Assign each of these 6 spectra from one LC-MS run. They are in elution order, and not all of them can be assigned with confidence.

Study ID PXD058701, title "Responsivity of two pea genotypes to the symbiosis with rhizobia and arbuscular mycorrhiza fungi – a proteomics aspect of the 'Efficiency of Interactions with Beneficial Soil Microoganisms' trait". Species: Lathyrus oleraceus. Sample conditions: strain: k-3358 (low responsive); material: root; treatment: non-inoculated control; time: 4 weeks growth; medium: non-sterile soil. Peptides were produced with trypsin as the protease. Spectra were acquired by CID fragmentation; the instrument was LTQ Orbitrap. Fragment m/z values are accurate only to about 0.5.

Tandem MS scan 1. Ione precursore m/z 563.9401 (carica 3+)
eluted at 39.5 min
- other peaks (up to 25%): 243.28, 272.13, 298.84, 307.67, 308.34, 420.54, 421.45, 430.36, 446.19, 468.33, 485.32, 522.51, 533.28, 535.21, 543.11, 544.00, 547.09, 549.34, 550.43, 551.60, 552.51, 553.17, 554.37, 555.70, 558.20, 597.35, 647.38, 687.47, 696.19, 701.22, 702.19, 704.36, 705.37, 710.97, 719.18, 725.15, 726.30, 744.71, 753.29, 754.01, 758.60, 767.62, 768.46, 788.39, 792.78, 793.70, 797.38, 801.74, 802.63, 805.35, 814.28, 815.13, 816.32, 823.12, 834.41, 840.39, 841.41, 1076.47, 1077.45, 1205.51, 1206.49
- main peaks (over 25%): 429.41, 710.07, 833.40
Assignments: nothing assigned
Possible identities: not identified

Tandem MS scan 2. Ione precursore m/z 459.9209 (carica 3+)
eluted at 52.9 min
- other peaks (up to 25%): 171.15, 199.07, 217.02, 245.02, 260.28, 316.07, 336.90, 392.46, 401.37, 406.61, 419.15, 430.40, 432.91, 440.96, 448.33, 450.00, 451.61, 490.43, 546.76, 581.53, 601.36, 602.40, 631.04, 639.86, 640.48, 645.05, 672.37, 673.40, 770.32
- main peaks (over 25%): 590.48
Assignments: nothing assigned
Possible identities: unassigned

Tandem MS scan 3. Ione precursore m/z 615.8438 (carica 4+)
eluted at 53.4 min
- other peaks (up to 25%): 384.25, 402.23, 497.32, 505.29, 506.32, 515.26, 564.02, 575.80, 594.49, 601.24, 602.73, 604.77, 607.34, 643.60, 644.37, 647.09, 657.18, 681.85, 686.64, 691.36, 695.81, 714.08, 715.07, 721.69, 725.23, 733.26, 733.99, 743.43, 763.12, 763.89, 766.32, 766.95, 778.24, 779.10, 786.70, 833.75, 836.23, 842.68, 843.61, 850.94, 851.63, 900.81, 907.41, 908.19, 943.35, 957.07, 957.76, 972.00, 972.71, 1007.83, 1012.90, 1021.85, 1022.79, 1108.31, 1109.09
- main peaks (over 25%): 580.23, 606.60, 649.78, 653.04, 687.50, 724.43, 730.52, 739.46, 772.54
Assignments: nothing assigned
Possible identities: no reliable match

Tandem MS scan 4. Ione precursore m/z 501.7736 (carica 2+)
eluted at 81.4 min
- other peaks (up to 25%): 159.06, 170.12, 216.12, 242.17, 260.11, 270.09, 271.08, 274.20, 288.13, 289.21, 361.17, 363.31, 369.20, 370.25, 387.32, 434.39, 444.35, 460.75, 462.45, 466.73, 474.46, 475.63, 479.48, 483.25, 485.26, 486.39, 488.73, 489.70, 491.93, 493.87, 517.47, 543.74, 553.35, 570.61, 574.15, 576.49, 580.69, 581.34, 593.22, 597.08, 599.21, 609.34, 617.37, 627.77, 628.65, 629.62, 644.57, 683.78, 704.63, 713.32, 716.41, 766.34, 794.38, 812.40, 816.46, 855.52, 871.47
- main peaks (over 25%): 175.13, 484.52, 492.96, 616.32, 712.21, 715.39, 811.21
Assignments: y_1 (175.13), y_2 (274.20), y_3 (387.32), y_5 (616.32), y_6 (715.39), y_7 (816.46), b_2 (288.13), b_2-H2O (270.09), b_2-NH3 (271.08), b_3-H2O (369.20), b_5-NH3 (599.21), a_2 (260.11), precursor-H2O²⁺ (492.96), y_5 M+1 (617.37), y_6 M+1 (716.41)
Possible identities:
#1 WTVDNLVR | good
Precursor mass error: +3.2 ppm
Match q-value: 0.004
Order not fixed by the main ion series: D4-N5

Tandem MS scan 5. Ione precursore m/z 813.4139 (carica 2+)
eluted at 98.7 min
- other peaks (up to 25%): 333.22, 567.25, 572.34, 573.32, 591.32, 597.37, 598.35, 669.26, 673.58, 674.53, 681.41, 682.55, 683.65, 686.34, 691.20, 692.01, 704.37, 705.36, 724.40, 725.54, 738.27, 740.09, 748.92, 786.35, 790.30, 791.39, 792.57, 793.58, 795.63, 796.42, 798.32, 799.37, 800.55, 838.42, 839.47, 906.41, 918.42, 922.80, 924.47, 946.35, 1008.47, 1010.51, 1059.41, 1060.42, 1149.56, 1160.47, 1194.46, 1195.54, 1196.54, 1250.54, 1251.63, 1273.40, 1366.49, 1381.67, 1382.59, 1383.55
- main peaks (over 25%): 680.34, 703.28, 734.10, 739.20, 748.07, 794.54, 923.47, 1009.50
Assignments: y_6 (703.28), y_8 (946.35), y_9 (1059.41), b_5 (567.25), b_6 (680.34), b_8 (923.47), b_10 (1149.56), b_11 (1250.54), b_12 (1381.67), b_13²⁺ (748.07), b_7-H2O (791.39), b_8-NH3 (906.41), b_6 M+1 (681.41), y_6 M+1 (704.37), b_7-H2O M+1 (792.57), b_8 M+1 (924.47), y_9 M+1 (1060.42), b_11 M+1 (1251.63), b_12 M+1 (1382.59)
Possible identities:
#1 AFKGYIENPETMLL | firm
Precursor mass error: -2.4 ppm
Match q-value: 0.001
Order not fixed by the main ion series: A1-Y5, E7-N8, P9-E10

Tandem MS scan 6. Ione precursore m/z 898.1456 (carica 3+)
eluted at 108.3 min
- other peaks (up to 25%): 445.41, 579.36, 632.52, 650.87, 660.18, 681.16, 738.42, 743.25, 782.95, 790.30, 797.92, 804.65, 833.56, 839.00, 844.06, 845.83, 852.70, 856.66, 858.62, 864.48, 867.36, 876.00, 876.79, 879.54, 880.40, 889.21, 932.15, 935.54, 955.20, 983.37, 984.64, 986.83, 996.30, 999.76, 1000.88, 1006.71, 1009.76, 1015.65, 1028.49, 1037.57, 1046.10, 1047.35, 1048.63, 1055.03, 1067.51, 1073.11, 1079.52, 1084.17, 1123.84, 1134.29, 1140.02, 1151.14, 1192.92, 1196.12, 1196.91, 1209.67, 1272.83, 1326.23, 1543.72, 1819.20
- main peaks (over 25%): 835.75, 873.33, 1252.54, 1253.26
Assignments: nothing assigned
Possible identities: unidentified